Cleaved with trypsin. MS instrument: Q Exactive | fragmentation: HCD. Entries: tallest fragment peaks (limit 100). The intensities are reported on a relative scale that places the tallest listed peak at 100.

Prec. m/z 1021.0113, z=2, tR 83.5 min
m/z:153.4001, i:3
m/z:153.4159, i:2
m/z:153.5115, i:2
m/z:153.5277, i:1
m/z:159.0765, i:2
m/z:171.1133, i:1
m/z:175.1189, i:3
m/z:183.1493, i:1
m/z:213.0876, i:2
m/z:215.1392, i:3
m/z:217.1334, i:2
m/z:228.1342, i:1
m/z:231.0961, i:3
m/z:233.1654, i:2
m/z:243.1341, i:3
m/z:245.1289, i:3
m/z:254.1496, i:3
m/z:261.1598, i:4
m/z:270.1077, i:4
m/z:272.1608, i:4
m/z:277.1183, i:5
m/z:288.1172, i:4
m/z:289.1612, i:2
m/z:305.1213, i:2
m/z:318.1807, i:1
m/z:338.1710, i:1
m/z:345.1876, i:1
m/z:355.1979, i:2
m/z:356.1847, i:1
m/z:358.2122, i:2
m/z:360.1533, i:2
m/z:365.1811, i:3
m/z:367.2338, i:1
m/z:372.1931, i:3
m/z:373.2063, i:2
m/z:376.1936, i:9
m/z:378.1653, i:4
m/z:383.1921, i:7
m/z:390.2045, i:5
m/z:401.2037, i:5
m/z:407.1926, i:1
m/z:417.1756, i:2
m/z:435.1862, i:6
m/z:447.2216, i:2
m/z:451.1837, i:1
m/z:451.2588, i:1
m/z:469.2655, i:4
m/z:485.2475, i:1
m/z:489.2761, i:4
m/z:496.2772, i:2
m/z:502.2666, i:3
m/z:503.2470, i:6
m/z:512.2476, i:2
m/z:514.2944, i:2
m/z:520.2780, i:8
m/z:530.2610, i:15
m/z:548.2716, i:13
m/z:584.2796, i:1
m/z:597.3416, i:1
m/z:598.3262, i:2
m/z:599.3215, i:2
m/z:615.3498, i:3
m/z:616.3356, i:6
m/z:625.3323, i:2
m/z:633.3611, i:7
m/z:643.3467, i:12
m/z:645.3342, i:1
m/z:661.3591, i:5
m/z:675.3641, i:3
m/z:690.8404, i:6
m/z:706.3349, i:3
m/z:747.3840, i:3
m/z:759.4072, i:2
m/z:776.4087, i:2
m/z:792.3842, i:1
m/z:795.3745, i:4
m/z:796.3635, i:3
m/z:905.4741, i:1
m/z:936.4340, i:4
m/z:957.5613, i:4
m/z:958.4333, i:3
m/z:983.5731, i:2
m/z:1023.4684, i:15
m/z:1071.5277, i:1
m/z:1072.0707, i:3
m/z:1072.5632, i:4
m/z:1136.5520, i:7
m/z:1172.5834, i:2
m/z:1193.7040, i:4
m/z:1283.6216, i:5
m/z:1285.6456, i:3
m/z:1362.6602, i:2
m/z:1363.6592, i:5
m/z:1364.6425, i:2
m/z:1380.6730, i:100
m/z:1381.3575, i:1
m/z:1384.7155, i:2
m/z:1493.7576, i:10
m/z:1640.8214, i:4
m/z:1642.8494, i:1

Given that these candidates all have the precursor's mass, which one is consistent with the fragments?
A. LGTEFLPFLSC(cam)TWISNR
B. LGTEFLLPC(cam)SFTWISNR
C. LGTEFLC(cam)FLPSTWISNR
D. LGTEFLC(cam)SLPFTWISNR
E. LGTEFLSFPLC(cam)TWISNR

A = LGTEFLPFLSC(cam)TWISNR.

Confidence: firm
Assigned peaks:
y11+	1380.6730
y8+	1023.4684
b5-H2O+	530.2610
b5+	548.2716
b6-H2O+	643.3467
y12+	1493.7576
y3+	376.1936
a5+	520.2780
b4-H2O+	383.1921
a6+	633.3611
y9+	1136.5520
internal-GTEF	435.1862
y11++	690.8404
b4+	401.2037
b6+	661.3591
internal-EF	277.1183
y10+	1283.6216
y11-NH3+	1363.6592
internal-EFL	390.2045
y13+	1640.8214
internal-FL	261.1598
internal-TEF	378.1653
y7+	936.4340
b3+	272.1608
y4+	489.2761
internal-GTE	288.1172
internal-GTE-H2O	270.1077
b3-H2O+	254.1496
internal-TE	231.0961
y1+	175.1189
internal-PF	245.1289
y5+	675.3641
internal-EFL-H2O	372.1931
y12++	747.3840
y6+	776.4087
internal-FL-CO	233.1654
internal-FLP	358.2122
internal-TEF-H2O	360.1533
internal-TE-H2O	213.0876
a4+	373.2063
internal-GT	159.0765
internal-PF-CO	217.1334
y11-H2O+	1362.6602
y2+	289.1612
b2+	171.1133
b8+	905.4741